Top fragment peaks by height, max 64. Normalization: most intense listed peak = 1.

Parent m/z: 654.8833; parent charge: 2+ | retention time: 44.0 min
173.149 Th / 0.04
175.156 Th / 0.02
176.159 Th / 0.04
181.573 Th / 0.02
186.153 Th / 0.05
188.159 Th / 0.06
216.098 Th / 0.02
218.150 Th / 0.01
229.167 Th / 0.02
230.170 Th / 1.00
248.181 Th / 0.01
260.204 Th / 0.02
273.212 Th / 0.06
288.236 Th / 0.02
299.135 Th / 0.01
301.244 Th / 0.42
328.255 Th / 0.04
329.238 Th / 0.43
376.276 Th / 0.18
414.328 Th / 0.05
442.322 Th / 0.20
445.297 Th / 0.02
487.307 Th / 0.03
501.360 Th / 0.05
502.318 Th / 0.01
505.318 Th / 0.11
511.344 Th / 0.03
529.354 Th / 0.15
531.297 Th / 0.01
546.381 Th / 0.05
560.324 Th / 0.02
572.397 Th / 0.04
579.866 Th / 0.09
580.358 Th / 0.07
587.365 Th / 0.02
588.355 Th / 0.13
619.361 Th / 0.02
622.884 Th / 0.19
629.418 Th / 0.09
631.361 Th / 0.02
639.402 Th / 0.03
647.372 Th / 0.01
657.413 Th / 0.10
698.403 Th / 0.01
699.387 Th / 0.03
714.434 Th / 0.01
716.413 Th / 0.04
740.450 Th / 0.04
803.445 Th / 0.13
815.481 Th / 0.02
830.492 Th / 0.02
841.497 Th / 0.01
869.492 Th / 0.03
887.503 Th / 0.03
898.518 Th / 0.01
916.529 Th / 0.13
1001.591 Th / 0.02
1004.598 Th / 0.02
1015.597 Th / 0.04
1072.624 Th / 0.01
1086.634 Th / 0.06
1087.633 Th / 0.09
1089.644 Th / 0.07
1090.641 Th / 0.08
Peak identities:
ion	m/z
y1	376.276
y2	505.318
b1	329.238
b2	442.322
b3	529.354
b4	657.413
y2-H2O	487.307
y3-CH4SO	588.355
y4-CH4SO	716.413
y5-CH4SO	803.445
y6-CH4SO	916.529
b3-H2O	511.344
b4-H2O	639.402
b5-CH4SO	740.450
b6-CH4SO	869.492
a1	301.244
a2	414.328
a3	501.360
a4	629.418
p-CH4SO(2+)	622.884
intact tag	230.170
Candidate: (+229.16)-VLSQM(+15.99)EK(+229.16)
Assignment confidence: near certain, 99%
Theoretical neutral mass: 1307.7525 Da
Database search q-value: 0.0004
From protein: Aspartate aminotransferase, cytoplasmic (Got1, P05201)
Protein positions: 284-290
Organism: Mus musculus
Neutral mass: 1307.752 Da

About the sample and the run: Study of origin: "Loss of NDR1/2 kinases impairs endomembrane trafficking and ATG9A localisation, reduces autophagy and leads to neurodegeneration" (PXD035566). The material is from Mus musculus. Experimental condition: strain: C57BL/6J background; material: hippocampus; time: postnatal day 20; extract: total proteome (phospho-enrichment flow-through), high-pH reversed-phase fraction; tmt mix: 5 control and 5 Ndr1/2 double knockout hippocampi; fraction: high-pH fraction 4. Protein cleavage by trypsin. The fragmentation method was HCD, and the measurements were made on Orbitrap Eclipse.